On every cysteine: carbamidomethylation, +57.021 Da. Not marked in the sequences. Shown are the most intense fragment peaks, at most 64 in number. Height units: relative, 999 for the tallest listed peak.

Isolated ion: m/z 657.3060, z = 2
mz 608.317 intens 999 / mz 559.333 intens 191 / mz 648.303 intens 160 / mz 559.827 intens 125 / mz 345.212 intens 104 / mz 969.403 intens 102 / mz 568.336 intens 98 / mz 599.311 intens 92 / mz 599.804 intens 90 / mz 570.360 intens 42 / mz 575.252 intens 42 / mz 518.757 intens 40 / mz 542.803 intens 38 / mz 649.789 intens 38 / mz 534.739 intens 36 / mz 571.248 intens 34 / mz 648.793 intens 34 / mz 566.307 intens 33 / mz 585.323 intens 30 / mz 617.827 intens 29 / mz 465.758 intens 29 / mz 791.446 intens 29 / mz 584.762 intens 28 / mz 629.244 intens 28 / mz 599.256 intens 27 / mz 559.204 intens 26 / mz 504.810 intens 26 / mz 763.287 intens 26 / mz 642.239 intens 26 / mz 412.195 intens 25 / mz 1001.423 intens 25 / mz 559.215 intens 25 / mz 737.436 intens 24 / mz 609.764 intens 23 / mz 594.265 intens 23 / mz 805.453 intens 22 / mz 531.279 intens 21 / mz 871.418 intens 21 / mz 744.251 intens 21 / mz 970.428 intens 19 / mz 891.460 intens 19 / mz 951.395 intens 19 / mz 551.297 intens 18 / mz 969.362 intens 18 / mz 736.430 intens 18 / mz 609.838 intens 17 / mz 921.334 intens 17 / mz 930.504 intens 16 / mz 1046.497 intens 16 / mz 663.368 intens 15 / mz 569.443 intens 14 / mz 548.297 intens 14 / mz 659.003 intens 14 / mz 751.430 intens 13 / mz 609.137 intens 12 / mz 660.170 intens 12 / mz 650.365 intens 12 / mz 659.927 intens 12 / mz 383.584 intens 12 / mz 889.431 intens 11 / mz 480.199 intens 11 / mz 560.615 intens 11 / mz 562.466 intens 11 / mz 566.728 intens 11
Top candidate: RRS[+79.9663]PS[+79.9663]PKPTK, 0.90
Modified residues: phosphorylation on S3 and phosphorylation on S5; Chemical formula: C49H90N18O20P2; Calculated mass: 1312.6054 Da; Mass error: -6.1 ppm; Matched intensity: 50%; Bonds covered: 4 of 9; Taxon: Homo sapiens; Measured neutral mass: 1312.597 Da; Order not fixed by the main ion series: P4-S5, P6-K7, P8-K10
Annotated peaks: 345.212 (y3); 480.199 (b3); 570.360 (y5); 575.252 (b9-H2O^2); 608.317 (parent-H3PO4^2); 648.303 (parent-H2O^2); 648.793 (parent-NH3^2); 736.430 (y7-H3PO4); 744.251 (b5); 871.418 (b7-H3PO4); 951.395 (b7-H2O); 969.403 (b7); 1001.423 (y8)

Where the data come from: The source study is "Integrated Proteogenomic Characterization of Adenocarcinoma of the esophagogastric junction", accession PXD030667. Sample source (organism): Homo sapiens. Peptides were produced with trypsin as the protease. The spectra were recorded on autoflex.